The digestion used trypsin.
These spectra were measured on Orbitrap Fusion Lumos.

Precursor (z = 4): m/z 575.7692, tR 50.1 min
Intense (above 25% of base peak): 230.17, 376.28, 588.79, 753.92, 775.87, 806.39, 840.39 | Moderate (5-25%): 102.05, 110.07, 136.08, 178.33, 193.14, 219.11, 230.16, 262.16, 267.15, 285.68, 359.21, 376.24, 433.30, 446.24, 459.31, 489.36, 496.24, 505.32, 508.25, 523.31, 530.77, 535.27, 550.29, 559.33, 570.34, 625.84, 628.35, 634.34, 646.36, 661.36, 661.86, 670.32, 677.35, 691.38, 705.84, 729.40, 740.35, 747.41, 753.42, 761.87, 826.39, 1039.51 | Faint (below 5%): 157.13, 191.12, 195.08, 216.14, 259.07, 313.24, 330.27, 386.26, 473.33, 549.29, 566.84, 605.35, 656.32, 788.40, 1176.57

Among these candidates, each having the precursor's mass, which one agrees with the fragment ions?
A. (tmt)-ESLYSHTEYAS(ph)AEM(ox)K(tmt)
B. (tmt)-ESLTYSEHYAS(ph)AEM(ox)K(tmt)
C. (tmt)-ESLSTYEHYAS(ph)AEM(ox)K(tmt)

C.

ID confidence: 0.99
Fragment matches:
376.28  y1
523.31  y2
262.16  y2^2
359.21  b1
446.24  b2
559.33  b3
646.36  b4
747.41  b5
1039.51  b7
1176.57  b8
588.79  b8^2
670.32  b9^2
705.84  b10^2
459.31  y2-CH4SO
230.16  y2-CH4SO^2
634.34  y3-H2O
826.39  y5-CH4SO
628.35  b4-H2O
729.40  b5-H2O
740.35  b11-H3PO4^2
775.87  b12-H3PO4^2
840.39  b13-H3PO4^2
102.05  E immonium
110.07  H immonium
136.08  Y immonium
230.17  intact tag